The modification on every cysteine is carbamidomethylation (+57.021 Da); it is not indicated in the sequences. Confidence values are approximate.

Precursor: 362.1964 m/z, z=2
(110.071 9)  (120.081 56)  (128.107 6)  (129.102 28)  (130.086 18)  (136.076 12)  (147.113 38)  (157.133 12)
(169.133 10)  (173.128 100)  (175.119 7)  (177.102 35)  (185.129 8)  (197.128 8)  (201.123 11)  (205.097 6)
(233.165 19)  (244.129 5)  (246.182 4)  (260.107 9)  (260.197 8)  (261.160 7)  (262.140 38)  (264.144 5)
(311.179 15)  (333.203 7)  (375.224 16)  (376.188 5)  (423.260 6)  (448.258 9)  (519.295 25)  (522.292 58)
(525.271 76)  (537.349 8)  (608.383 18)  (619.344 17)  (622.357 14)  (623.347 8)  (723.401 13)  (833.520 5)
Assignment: GFAGMIK (90%)
Mods: none; Elemental formula: C33H54N8O8S; Calculated monoisotopic mass: 722.3785 Da; Cleavages seen: 4 of 6; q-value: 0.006; Neutral mass: 722.378 Da; Residues the ladder does not order: G1-F2, G4-M5
Peak labels:
  120.081 Imm-F
  129.102 y1-H2O+
  130.086 y1-NH3+
  147.113 y1+
  177.102 a2+
  205.097 b2+
  260.107 internal AGM
  260.197 y2+
  448.258 y4+
  519.295 y5+

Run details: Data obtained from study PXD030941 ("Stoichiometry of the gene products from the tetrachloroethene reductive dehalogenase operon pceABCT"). Cleavage enzyme: trypsin. Measurements were performed with Orbitrap Exploris 480 as the instrument.